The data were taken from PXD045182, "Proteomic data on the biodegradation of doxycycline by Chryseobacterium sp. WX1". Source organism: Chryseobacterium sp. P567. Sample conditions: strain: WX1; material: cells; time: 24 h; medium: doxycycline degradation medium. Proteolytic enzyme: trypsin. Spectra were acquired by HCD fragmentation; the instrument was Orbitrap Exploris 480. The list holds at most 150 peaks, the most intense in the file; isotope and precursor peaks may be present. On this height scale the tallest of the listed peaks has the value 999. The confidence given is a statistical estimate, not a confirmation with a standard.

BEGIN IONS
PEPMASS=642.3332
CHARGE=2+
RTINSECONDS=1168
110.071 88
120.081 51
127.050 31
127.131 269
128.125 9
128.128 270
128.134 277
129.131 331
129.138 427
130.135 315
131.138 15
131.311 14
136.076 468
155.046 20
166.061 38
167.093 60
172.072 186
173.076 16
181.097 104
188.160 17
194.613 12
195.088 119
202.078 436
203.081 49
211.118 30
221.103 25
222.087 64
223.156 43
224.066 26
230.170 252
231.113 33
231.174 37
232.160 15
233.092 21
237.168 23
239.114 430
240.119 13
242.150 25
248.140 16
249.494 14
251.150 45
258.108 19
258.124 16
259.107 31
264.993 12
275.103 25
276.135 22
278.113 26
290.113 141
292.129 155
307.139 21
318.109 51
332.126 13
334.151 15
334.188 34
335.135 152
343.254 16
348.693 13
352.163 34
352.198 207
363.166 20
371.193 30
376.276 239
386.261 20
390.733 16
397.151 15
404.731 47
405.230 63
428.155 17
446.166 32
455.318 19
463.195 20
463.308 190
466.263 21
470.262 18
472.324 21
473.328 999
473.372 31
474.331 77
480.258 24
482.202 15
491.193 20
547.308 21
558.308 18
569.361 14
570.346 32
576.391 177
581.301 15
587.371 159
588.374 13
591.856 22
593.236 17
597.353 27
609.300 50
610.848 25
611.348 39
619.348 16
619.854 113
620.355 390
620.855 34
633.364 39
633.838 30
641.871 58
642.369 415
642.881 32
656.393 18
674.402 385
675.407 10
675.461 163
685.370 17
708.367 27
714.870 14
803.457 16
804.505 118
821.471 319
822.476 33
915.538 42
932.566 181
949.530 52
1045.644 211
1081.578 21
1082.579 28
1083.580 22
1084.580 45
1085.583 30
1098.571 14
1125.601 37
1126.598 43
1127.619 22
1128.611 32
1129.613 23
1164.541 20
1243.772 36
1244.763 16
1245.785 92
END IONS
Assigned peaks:
mz,ion
120.081,imm(F)
127.131,reporter
128.125,reporter
128.128,reporter
128.134,reporter
129.131,reporter
129.138,reporter
130.135,reporter
131.138,reporter
136.076,imm(Y)
155.046,b2-NH3+
172.072,b2+
173.076,b2+ isotope
230.170,tag ion
231.174,tag ion isotope
307.139,a3+
318.109,b3-NH3+
335.135,b3+
363.166,int QFS
376.276,y1+
446.166,b4-NH3+
455.318,y2-H2O+
463.195,b4+
466.263,y6-H2O++
473.328,y2+
474.331,y2+ isotope
569.361,y3-H2O+
570.346,y3-NH3+
587.371,y3+
588.374,y3+ isotope
593.236,b5-NH3+
656.393,y4-H2O+
674.402,y4+
675.407,y4+ isotope
803.457,y5-H2O+
821.471,y5+
822.476,y5+ isotope
949.530,y6+
Proposed sequence: GNYQFSNPK[TMT6plex] - 99%
Mods: a TMT 6/10/11-plex tag on K9 | Chemical formula: C55[13C]4H87N14[15N]O17 | Precursor mass error: +0.7 ppm | Explained intensity: 49% | Bond coverage: 7 of 8 | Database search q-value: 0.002 | Observed mass: 1282.652 Da